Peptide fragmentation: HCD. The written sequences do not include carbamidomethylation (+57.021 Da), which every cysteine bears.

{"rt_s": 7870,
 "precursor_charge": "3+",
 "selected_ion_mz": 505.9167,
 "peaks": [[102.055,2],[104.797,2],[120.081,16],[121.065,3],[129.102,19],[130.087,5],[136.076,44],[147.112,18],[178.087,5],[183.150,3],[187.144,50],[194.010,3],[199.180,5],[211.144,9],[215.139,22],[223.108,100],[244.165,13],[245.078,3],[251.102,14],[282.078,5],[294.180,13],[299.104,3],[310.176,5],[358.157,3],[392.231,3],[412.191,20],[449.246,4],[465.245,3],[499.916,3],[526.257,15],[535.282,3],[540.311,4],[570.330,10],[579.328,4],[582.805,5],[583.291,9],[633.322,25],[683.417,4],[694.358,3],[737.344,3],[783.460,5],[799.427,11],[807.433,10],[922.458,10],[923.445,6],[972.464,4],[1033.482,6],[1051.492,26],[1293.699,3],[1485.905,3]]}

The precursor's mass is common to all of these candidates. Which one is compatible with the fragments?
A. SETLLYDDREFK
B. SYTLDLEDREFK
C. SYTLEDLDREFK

C fits best. b and y ions matched to peaks: 4 for A, 9 for B and 11 for C.

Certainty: firm, 99%
Peaks accounted for:
m/z 102.055: Imm-E
m/z 120.081: Imm-F
m/z 129.102: y(1)-18
m/z 130.087: y(1)-17
m/z 136.076: Imm-Y
m/z 147.112: y(1)
m/z 187.144: int(TL-28)
m/z 215.139: int(TL)
m/z 223.108: a(2)
m/z 245.078: int(ED)
m/z 251.102: b(2)
m/z 294.180: y(2)
m/z 499.916: precursor-18^3
m/z 526.257: y(8)^2
m/z 579.328: y(4)
m/z 582.805: y(9)^2
m/z 633.322: y(10)^2
m/z 694.358: y(5)
m/z 807.433: y(6)
m/z 922.458: y(7)
m/z 1033.482: y(8)-18
m/z 1051.492: y(8)